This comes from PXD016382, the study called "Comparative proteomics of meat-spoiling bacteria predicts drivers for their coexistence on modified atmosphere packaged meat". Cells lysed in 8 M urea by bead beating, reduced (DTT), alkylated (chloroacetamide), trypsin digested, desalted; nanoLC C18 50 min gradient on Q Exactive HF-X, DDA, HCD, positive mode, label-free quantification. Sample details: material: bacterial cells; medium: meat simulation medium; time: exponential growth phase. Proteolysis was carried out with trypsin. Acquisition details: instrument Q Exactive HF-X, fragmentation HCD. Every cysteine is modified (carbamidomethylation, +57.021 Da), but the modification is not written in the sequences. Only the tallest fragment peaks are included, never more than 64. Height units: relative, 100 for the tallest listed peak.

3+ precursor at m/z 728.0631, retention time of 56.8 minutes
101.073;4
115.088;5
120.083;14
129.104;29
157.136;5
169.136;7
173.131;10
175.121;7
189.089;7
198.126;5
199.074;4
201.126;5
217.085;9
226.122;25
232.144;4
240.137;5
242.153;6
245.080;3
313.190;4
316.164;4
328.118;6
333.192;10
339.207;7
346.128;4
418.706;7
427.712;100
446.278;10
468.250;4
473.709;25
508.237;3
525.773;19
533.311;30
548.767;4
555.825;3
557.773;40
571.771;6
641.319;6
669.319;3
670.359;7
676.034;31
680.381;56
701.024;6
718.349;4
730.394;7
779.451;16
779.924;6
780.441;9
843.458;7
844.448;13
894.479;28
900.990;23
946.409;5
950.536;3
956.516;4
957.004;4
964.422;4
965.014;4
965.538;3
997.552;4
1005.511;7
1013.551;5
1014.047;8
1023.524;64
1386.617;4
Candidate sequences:
#1 GVPQIEVSFDIDKN[-17.0265]GIVNVR: 0.20
#2 GVPQIEVSFDIDKNGIVN[-17.0265]VR: 0.20
The site of the modification is ambiguous.
Fragment annotation (best match): 101.073: imm(Q); 120.083: imm(F); 129.104: a2; 175.121: y1; 555.825: y10(2+); 676.034: y18(3+); 730.394: y13(2+); 779.924: y14(2+); 844.448: y15(2+); 900.990: y16(2+); 956.516: y17-NH3(2+); 965.014: y17(2+); 997.552: y9; 1013.551: y18(2+); 1014.047: y18(2+) iso1